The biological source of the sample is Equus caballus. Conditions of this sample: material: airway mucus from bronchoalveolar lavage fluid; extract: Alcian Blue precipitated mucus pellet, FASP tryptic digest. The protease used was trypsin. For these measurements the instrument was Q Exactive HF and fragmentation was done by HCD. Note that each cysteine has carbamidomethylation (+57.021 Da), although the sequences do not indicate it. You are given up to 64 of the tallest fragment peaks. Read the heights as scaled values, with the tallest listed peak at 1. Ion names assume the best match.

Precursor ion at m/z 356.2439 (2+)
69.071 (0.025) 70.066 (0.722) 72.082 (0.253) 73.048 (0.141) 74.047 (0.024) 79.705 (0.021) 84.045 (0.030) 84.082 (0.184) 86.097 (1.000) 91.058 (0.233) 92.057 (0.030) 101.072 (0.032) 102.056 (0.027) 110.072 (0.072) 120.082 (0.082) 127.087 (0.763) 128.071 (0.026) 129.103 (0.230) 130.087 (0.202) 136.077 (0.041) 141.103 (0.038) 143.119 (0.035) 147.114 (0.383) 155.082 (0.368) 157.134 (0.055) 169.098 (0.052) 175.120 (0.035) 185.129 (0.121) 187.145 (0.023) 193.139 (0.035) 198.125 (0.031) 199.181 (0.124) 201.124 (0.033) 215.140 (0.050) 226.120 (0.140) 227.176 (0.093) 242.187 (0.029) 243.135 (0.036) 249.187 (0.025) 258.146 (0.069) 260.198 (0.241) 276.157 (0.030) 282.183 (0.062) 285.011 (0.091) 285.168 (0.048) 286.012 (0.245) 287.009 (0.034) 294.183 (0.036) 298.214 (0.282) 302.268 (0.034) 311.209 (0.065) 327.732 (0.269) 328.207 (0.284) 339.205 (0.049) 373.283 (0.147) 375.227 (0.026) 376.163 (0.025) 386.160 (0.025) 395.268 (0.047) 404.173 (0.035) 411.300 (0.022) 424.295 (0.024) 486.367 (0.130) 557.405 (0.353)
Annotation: 147.114 (y1 +K); 260.198 (y2 +I); 373.283 (y3 +L); 486.367 (y4 +I); 557.405 (y5 +A); 327.732 (y6++ +P); 155.082 (b2 +GP); 226.120 (b3 +A); 339.205 (b4 +I); 129.103 (y1-H2O); 130.087 (y1-NH3); 242.187 (y2-H2O); 127.087 (a2); 198.125 (a3); 311.209 (a4); 141.103 (internal-PA-CO); 157.134 (internal-AI-CO); 169.098 (internal-PA); 185.129 (internal-AI); 199.181 (internal-IL-CO); 227.176 (internal-IL); 282.183 (internal-PAI); 298.214 (internal-AIL); 395.268 (internal-PAIL); 411.300 (internal-AILI); 70.066 (imm P); 84.082 (imm K-NH3); 86.097 (imm L/I)
Match: GPAILIK
Posterior probability: 0.99
Elemental formula: C34H62N8O8
Error: +5.9 ppm
Share of listed intensity explained: 73%
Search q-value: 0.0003
Protein match: Sterile alpha motif domain-containing protein 9-like (SAMD9L, A0A9L0SSG5)
Taxon: Equus caballus
Precursor neutral mass: 710.473 Da